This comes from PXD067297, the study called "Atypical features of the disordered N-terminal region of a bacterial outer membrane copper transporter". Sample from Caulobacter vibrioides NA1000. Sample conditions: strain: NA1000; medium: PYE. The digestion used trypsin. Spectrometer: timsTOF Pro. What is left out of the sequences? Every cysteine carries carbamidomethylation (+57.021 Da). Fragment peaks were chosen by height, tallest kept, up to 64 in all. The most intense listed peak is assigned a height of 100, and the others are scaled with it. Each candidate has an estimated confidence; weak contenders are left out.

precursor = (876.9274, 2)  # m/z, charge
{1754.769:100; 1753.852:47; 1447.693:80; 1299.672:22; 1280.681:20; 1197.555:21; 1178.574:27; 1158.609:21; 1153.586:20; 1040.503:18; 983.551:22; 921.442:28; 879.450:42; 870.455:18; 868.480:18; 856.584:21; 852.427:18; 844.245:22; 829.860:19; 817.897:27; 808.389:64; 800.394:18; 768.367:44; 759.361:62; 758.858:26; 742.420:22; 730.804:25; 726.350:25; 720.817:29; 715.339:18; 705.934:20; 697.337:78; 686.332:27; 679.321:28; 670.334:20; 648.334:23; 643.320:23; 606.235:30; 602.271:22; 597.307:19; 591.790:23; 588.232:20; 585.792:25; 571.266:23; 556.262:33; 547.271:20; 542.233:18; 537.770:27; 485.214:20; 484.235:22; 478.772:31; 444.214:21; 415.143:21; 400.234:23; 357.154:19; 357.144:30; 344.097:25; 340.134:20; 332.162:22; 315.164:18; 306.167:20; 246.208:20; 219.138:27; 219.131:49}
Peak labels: none made
Hits: not identified